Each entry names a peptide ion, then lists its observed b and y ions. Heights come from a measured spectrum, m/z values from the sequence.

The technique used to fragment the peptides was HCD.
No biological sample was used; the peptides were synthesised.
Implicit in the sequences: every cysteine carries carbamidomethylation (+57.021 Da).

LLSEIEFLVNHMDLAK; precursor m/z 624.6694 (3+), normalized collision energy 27
(147.113, 50) <y1>
(218.150, 40) <y2>
(227.175, 260) <b2>
(331.234, 50) <y3>
(443.250, 40) <b4>
(446.261, 30) <y4>
(464.239, 20) <y8 2+>
(577.301, 30) <y5>
(594.316, 40) <y10 2+>
(658.837, 130) <y11 2+>
(714.360, 30) <y6>
(715.379, 190) <y12 2+>
(771.387, 40) <b13 2+>
(779.900, 80) <y13 2+>
(823.416, 999) <y14 2+>
(828.403, 90) <y7>
(879.958, 170) <y15 2+>
(927.472, 90) <y8>
(1040.556, 70) <y9>
(1187.624, 70) <y10>
(1316.667, 50) <y11>

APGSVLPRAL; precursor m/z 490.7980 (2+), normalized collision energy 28
(169.097, 130) <b2>
(226.119, 70) <b3>
(313.151, 60) <b4>
(359.240, 10) <y3>
(389.732, 20) <b8 2+>
(412.219, 40) <b5>
(455.279, 999) <y9 2+>
(456.293, 380) <y4>
(525.303, 30) <b6>
(569.377, 320) <y5>
(668.445, 220) <y6>
(755.477, 180) <y7>
(812.499, 719) <y8>
(909.552, 50) <y9>

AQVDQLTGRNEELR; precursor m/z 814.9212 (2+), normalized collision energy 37
(175.119, 400) <y1>
(200.103, 559) <b2>
(288.203, 679) <y2>
(299.171, 80) <b3>
(414.198, 60) <b4>
(417.246, 130) <y3>
(487.754, 30) <y8 2+>
(542.257, 40) <b5>
(544.296, 40) <y9 2+>
(546.288, 30) <y4>
(608.326, 999) <y10 2+>
(655.341, 30) <b6>
(660.331, 100) <y5>
(665.839, 50) <y11 2+>
(715.373, 50) <y12 2+>
(756.389, 20) <b7>
(813.410, 40) <b8>
(873.454, 20) <y7>
(969.511, 40) <b9>
(974.501, 20) <y8>
(1212.597, 100) <b11>
(1341.639, 230) <b12>
(1454.723, 50) <b13>

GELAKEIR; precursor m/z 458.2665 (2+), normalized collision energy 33
(175.119, 140) <y1>
(187.071, 380) <b2>
(273.174, 70) <y4 2+>
(288.203, 400) <y2>
(300.155, 230) <b3>
(308.692, 130) <y5 2+>
(365.235, 300) <y6 2+>
(371.193, 30) <b4>
(417.246, 290) <y3>
(429.756, 60) <y7 2+>
(545.341, 619) <y4>
(616.378, 999) <y5>
(628.330, 50) <b6>
(729.462, 410) <y6>

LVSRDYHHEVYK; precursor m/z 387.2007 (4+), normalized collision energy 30
(147.113, 430) <y1>
(213.160, 50) <b2>
(310.176, 290) <y2>
(338.177, 659) <y5 2+>
(406.706, 120) <y6 2+>
(409.245, 130) <y3>
(445.214, 609) <y10 3+>
(478.237, 999) <y11 3+>
(488.238, 240) <y7 2+>
(538.287, 230) <y4>
(545.751, 20) <y8 2+>
(569.275, 60) <b9 2+>
(571.320, 40) <b5>
(618.810, 10) <b10 2+>
(667.318, 70) <y10 2+>
(675.346, 310) <y5>
(734.383, 20) <b6>
(812.405, 30) <y6>
(871.442, 40) <b7>

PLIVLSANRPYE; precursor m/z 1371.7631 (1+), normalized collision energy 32
(211.144, 729) <b2>
(324.228, 999) <b3>
(408.177, 350) <y3>
(423.297, 829) <b4>
(536.381, 380) <b5>
(564.278, 180) <y4>
(623.413, 170) <b6>
(678.321, 100) <y5>
(749.358, 160) <y6>
(808.493, 90) <b8>
(836.390, 130) <y7>
(949.474, 80) <y8>
(964.594, 819) <b9>
(1224.710, 300) <b11>

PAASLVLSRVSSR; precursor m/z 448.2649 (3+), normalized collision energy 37
(169.097, 250) <b2>
(175.119, 170) <y1>
(240.134, 60) <b3>
(262.151, 20) <y2>
(327.166, 20) <b4>
(346.196, 20) <y6 2+>
(349.183, 30) <y3>
(402.738, 40) <y7 2+>
(440.250, 10) <b5>
(448.251, 70) <y4>
(452.272, 80) <y8 2+>
(508.814, 110) <y9 2+>
(552.330, 250) <y10 2+>
(587.849, 689) <y11 2+>
(623.367, 999) <y12 2+>
(691.385, 20) <y6>
(804.469, 30) <y7>
(903.537, 20) <y8>

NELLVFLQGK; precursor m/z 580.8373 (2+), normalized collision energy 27
(204.134, 110) <y2>
(244.093, 809) <b2>
(332.193, 120) <y3>
(357.177, 799) <b3>
(445.277, 150) <y4>
(470.261, 210) <b4>
(569.329, 60) <b5>
(592.345, 579) <y5>
(691.414, 929) <y6>
(716.398, 20) <b6>
(804.498, 999) <y7>
(917.582, 889) <y8>
(1046.625, 20) <y9>

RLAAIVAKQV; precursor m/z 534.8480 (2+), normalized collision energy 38
(118.086, 70) <y1>
(246.145, 130) <y2>
(374.240, 60) <y3>
(412.267, 160) <b4>
(476.309, 310) <b9 2+>
(525.351, 569) <b5>
(624.419, 689) <b6>
(695.456, 849) <b7>
(823.551, 999) <b8>

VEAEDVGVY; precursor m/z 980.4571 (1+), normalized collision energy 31
(182.081, 90) <y1>
(229.118, 999) <b2>
(281.150, 80) <y2>
(300.155, 579) <b3>
(338.171, 30) <y3>
(429.198, 230) <b4>
(437.239, 30) <y4>
(544.225, 869) <b5>
(552.266, 10) <y5>
(643.293, 80) <b6>
(700.315, 320) <b7>
(799.383, 40) <b8>

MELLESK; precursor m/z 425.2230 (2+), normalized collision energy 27
(147.113, 90) <y1>
(234.145, 450) <y2>
(261.090, 549) <b2>
(363.187, 190) <y3>
(374.174, 100) <b3>
(476.271, 330) <y4>
(589.356, 999) <y5>
(718.398, 779) <y6>

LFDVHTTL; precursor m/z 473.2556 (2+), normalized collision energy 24
(132.102, 70) <y1>
(261.160, 330) <b2>
(334.197, 10) <y3>
(357.184, 10) <b6 2+>
(376.187, 60) <b3>
(407.708, 60) <b7 2+>
(416.714, 50) <y7 2+>
(471.256, 90) <y4>
(570.325, 100) <y5>
(612.314, 30) <b5>
(685.352, 999) <y6>
(713.362, 40) <b6>
(814.409, 110) <b7>
(832.420, 470) <y7>

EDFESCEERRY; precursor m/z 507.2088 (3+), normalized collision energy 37
(182.081, 440) <y1>
(245.077, 120) <b2>
(247.645, 160) <y3 2+>
(312.167, 120) <y4 2+>
(338.182, 150) <y2>
(376.688, 100) <y5 2+>
(456.703, 190) <y6 2+>
(494.283, 80) <y3>
(500.219, 999) <y7 2+>
(564.741, 719) <y8 2+>
(638.275, 410) <y9 2+>
(695.788, 140) <y10 2+>

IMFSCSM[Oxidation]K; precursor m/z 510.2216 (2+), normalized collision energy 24
(147.113, 10) <y1>
(245.132, 280) <b2>
(294.148, 10) <y2>
(381.180, 20) <y3>
(388.159, 80) <y6 2+>
(392.200, 20) <b3>
(453.680, 40) <y7 2+>
(541.211, 50) <y4>
(628.243, 200) <y5>
(775.311, 999) <y6>
(906.352, 240) <y7>